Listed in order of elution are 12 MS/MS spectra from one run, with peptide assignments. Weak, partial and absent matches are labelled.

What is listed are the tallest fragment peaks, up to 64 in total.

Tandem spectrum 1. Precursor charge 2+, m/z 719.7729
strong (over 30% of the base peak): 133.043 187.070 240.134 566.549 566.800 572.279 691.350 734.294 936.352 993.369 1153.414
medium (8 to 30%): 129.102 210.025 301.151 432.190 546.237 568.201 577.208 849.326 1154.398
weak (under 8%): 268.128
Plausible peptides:
  EGVC[Carbamidomethyl]GSDGMNMN[Ammonia-loss]GK - moderate, 70%
Explained peaks: y1-H2O+ 129.102 | immonium C(cam) 133.043 | b2+ 187.070 | b3-H2O+ 268.128 | y3+ 301.151 | y4+ 432.190 | y5+ 546.237 | y11-H2O++ 568.201 | y11++ 577.208 | y7+ 734.294 | y8+ 849.326 | y9+ 936.352 | y10+ 993.369 | y11+ 1153.414

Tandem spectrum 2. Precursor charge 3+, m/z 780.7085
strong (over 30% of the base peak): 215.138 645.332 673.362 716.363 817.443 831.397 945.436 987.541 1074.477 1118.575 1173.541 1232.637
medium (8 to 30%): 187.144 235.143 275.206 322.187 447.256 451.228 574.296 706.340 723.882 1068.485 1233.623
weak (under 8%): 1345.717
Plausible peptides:
  YVESQVYQAVVENN[Deamidated]AAEQAAR - strong, 90%
Mass error: +0.3 ppm
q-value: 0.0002
Explained peaks: a2+ 235.143 | y5+ 574.296 | y6+ 645.332 | b6+ 706.340 | y7+ 716.363 | y8+ 831.397 | y9+ 945.436 | b9+ 1068.485 | y10+ 1074.477 | y11+ 1173.541

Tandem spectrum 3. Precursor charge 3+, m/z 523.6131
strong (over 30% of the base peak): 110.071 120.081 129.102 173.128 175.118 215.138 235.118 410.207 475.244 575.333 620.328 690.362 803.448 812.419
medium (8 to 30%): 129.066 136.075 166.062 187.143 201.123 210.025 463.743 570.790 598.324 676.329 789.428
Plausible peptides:
  GASLVVDHLVEC[Carbamidomethyl]IR selected as M+1 - strong, 90%
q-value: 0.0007
Explained peaks: immonium H 110.071 | b2+ 129.066 | y1+ 175.118 | y7++ 463.743 | y9++ 570.790 | y10++ 620.328 | y6+ 789.428

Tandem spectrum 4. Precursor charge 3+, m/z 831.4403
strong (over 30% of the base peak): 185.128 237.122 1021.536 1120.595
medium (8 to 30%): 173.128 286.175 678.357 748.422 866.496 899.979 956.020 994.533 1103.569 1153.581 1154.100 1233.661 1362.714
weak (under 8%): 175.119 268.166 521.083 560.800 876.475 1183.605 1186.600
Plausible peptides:
  IATYMLANLHELPFQTSASIAAK selected as M+2 - strong, 90%
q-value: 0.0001
Explained peaks: b2+ 185.128 | b3-H2O+ 268.166 | b3+ 286.175 | y11++ 560.800 | y8+ 748.422 | y9+ 876.475 | y18++ 956.020 | y19++ 1021.536 | y11-NH3+ 1103.569 | y11+ 1120.595 | y21++ 1153.581 | y13+ 1362.714

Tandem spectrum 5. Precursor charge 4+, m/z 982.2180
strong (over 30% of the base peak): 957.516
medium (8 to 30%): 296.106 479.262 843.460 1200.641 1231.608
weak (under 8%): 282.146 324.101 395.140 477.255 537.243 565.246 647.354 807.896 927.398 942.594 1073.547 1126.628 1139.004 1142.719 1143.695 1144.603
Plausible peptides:
  C[Carbamidomethyl]YAGIYQATIEDC[Carbamidomethyl]KVNGAFDPTTM[Oxidation]GSVPNVGLMAQK selected as M+3 - moderate, 75%
  C[Carbamidomethyl]YAGIYQATIEDC[Carbamidomethyl]KVN[Deamidated]GAFDPTTM[Oxidation]GSVPNVGLMAQK selected as M+2 - very weak, 15%
Either deamidation, or the instrument picked a heavier isotope.
Explained peaks (best match): a2+ 296.106 | b2+ 324.101 | b3+ 395.140 | y4+ 477.255 | y9++ 479.262 | b5+ 565.246 | y6+ 647.354 | b8+ 927.398 | y9+ 957.516 | b20++ 1139.004 | y12+ 1200.641

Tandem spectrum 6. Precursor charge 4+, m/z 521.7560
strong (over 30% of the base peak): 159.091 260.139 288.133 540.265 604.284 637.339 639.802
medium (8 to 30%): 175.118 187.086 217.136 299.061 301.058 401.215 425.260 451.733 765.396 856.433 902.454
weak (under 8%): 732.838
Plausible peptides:
  TWLAFWASSMHQPDLHR selected as M+1 - very strong, 99%
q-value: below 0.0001
Explained peaks: immonium W 159.091 | y1+ 175.118 | a2+ 260.139 | b2+ 288.133 | b3+ 401.215 | y3+ 425.260 | y7++ 451.733 | y10++ 604.284 | y5+ 637.339 | y11++ 639.802 | y12++ 732.838 | y6+ 765.396 | y7+ 902.454

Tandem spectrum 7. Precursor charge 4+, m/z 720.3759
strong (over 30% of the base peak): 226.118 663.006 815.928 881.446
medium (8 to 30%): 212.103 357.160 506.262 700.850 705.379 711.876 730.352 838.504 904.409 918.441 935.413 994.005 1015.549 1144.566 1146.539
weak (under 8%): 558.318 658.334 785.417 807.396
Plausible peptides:
  QMRELPYYNLFFQTAHPPALELAK selected as M+1 - weak, 60%
Explained peaks: b5+ 658.334 | y13++ 711.876 | y14++ 785.417 | y8+ 838.504 | b7+ 918.441 | b19-NH3++ 1144.566

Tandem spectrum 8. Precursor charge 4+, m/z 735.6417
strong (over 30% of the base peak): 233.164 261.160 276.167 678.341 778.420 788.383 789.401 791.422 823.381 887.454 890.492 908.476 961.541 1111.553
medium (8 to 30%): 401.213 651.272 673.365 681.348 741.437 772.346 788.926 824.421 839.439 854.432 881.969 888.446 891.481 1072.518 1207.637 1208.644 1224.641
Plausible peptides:
  RLFFVDFADIHFISALHGTGVGNLYK selected as M+2 - weak, 60%
Explained peaks: b11++ 681.348 | b6+ 778.420 | y15++ 788.926 | y9+ 908.476 | b9+ 1111.553 | b10+ 1224.641

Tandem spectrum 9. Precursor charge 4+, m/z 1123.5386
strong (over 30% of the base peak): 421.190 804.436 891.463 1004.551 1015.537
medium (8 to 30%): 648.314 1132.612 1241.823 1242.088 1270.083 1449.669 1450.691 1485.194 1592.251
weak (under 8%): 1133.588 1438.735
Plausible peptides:
  QM[Oxidation]NTPYATGAQWYMQGPFNADAPPELGYQLQLSPQQIYR selected as M+2 - very weak, 25%
  QMNTPYATGAQWYM[Oxidation]QGPFNADAPPELGYQLQLSPQQIYR selected as M+2 - very weak, 25%
Too few site-determining ions to place the modification firmly.
Explained peaks (best match): y6+ 804.436 | y7+ 891.463 | y8+ 1004.551 | y17++ 1015.537 | y9+ 1132.612

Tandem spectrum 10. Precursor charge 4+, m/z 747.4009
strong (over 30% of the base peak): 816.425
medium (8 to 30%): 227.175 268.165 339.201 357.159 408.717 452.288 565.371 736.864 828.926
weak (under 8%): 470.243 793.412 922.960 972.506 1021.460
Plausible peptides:
  ILPAVAILEGEYGRTDIAMGVPC[Carbamidomethyl]VLAEK selected as M+1 - weak, 60%
Explained peaks: b2+ 227.175 | int(PAV) 268.165 | int(PAVA) 339.201 | int(VPC[Carbamidomethyl]) 357.159 | y7++ 408.717 | int(PAVAI) 452.288 | int(PC[Carbamidomethyl]VL) 470.243 | b6+ 565.371 | y7+ 816.425

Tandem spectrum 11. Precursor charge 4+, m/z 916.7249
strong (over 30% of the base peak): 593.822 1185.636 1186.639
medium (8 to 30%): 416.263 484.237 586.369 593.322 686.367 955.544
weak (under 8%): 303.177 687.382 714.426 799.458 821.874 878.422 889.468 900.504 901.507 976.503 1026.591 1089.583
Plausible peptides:
  HLEQQHQALANDEQLLQQGLNDLAGVLPEEALK selected as M+1 - weak, 55%
Explained peaks: y6+ 686.367 | y7+ 799.458 | b14++ 821.874 | b15++ 878.422 | y17-NH3++ 889.468 | y9+ 955.544 | y10+ 1026.591

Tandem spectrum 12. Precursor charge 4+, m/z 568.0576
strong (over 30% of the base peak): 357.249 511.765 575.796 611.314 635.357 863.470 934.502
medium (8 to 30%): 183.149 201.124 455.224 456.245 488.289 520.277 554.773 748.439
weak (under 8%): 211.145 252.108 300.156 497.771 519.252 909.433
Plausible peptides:
  NHKESIEALQALADLFMPIK selected as M+1 - very strong, 99%
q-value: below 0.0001
Explained peaks: int(PI-CO) 183.149 | int(SI) 201.124 | int(PI) 211.145 | b2+ 252.108 | int(LAD) 300.156 | y3+ 357.249 | b8++ 455.224 | y4+ 488.289 | b9++ 511.765 | b10++ 575.796 | b11++ 611.314 | y5+ 635.357 | y6+ 748.439 | y7+ 863.470 | b8+ 909.433 | y8+ 934.502

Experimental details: The sample was taken from Pseudomonas putida KT2440. The digest was prepared with trypsin. Mass spectrometer used: LTQ Orbitrap XL.